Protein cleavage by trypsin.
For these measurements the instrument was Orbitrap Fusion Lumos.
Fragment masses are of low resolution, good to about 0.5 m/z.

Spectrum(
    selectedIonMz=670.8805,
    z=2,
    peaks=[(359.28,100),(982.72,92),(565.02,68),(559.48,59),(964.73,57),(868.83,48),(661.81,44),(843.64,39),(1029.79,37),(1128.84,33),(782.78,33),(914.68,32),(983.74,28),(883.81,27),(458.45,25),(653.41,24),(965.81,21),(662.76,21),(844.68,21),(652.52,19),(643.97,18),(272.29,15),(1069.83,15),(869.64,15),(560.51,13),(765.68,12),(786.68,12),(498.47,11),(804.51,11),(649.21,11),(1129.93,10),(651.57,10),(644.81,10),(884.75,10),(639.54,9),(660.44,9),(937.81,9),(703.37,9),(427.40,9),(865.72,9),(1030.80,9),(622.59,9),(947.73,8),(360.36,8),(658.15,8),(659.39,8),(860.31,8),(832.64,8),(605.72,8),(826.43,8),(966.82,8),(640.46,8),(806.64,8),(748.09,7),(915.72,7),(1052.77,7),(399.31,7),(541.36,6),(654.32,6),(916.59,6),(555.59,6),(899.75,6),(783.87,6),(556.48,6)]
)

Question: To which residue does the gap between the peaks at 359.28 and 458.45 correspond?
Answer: The separation is 99.17, consistent with valine (V) at residue mass 99.07.

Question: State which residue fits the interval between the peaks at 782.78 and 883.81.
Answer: For a gap of 101.03, the match is threonine (T), with residue mass 101.05.

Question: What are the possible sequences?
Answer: LVVDAGNITVSPR
Confidence in the match: 99%
Not ruled out: nothing close

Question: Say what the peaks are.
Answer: {"272.29": "y2", "359.28": "y3", "360.36": "y3 isotope", "399.31": "a4", "427.40": "b4", "458.45": "y4", "498.47": "b5", "541.36": "y5-H2O", "555.59": "b6", "559.48": "y5", "560.51": "y5 isotope", "565.02": "y11++", "605.72": "y12-H2O++", "651.57": "b7-H2O", "652.52": "b7-NH3", "661.81": "precursor-H2O++", "765.68": "b8-NH3", "782.78": "b8", "783.87": "b8 isotope", "786.68": "y7", "843.64": "y8", "844.68": "y8 isotope", "865.72": "b9-H2O", "883.81": "b9", "884.75": "b9 isotope", "914.68": "y9", "915.72": "y9 isotope", "964.73": "b10-H2O", "965.81": "b10-H2O isotope", "982.72": "b10", "983.74": "b10 isotope", "1029.79": "y10", "1030.80": "y10 isotope", "1052.77": "b11-NH3", "1069.83": "b11", "1128.84": "y11", "1129.93": "y11 isotope"}

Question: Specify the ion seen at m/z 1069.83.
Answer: Peak at m/z 1069.83, assigned b11: the first 11 residues (LVVDAGNITVS), charge 1+.

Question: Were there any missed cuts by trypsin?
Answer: None were missed.

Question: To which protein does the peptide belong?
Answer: Photosystem I reaction center subunit III (SELMODRAFT_75361, D8QPQ3), residues 174 to 186.